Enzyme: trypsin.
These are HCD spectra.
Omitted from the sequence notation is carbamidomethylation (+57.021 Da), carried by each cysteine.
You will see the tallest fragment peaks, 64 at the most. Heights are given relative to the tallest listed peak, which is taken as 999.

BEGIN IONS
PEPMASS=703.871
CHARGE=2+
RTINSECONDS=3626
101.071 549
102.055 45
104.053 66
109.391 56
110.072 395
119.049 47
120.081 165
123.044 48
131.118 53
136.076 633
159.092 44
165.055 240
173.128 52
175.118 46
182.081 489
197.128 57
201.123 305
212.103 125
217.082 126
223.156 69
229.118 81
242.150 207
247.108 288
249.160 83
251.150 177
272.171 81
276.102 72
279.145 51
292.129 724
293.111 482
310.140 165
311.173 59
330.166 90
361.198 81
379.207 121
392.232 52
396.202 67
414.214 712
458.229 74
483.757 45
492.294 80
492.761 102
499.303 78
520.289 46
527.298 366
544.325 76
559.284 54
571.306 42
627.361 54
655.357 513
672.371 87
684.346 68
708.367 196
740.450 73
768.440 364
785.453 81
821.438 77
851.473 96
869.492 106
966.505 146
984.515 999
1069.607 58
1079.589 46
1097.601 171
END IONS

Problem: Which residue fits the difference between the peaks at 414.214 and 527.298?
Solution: The match is leucine or isoleucine (L/I): gap 113.084, residue mass 113.084.

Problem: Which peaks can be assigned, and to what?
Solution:
- y1, 182.081
- y2, 310.140
- b3, 414.214
- b4, 527.298
- b5, 655.357
- b6, 768.440
- b7, 869.492
- b8, 984.515
- b8++, 492.761
- b9, 1097.601
- y2-H2O, 292.129
- y2-NH3, 293.111
- b3-H2O, 396.202
- b7-H2O, 851.473
- b8-H2O, 966.505
- b8-H2O++, 483.757
- b9-H2O, 1079.589
- a2, 249.160
- a4, 499.303
- a5, 627.361
- a6, 740.450
- a9, 1069.607
- internal DI-CO, 201.123
- internal TD, 217.082
- internal IH-CO, 223.156
- internal DI, 229.118
- internal LQ, 242.150
- internal IH, 251.150
- internal LTD, 330.166
- internal HLQ, 379.207
- internal IHLQ, 492.294
- imm. Q, 101.071
- imm. H, 110.072
- imm. Y, 136.076

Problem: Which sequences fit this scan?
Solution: YIHLQLTDIQY, probability 99%

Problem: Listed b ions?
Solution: b3, b4, b5, b6, b7, b8 and b9.